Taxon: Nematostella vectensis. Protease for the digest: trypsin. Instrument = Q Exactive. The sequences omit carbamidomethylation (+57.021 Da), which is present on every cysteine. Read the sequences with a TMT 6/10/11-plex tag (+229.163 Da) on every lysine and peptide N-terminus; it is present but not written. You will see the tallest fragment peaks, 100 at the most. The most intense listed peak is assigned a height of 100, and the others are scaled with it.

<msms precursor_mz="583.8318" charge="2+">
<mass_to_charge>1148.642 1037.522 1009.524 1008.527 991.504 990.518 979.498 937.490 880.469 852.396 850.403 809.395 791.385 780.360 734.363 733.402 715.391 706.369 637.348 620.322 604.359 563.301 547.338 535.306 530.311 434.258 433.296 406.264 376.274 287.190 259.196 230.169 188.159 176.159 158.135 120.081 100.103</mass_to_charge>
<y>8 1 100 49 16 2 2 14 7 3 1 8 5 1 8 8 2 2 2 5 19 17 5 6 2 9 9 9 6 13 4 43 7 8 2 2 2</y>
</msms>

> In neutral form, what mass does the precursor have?
Applying (m/z − 1.00728) × 2 yields 1165.649 Da.

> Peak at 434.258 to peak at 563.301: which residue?
Subtraction gives 129.043, which matches the residue mass of glutamate (E) (129.043).

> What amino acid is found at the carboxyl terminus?
Lysine, written K.

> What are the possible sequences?
GFEGNGK (prob. 99%)

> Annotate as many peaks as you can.
230.17 tag ion; 604.36 y_4; 563.30 b_3; 287.19 b_1; 433.30 y_2; 434.26 b_2; 406.26 a_2; 733.40 y_5; 734.36 b_5; 880.47 y_6; 535.31 a_3; 376.27 y_1; 791.39 b_6; 620.32 b_4; 547.34 y_3; 259.20 a_1; 706.37 a_5; 715.39 y_5-H2O; 530.31 y_3-NH3; 120.08 Imm-F

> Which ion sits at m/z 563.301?
The peak at m/z 563.301 comes from b_3, that is, the first 3 residues (GFE), charge 1+.

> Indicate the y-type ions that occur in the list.
y1, y2, y3, y4, y5 and y6.

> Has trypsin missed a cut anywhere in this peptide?
None present.

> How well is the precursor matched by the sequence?
Calculated m/z: 583.8321; error: -0.6 ppm.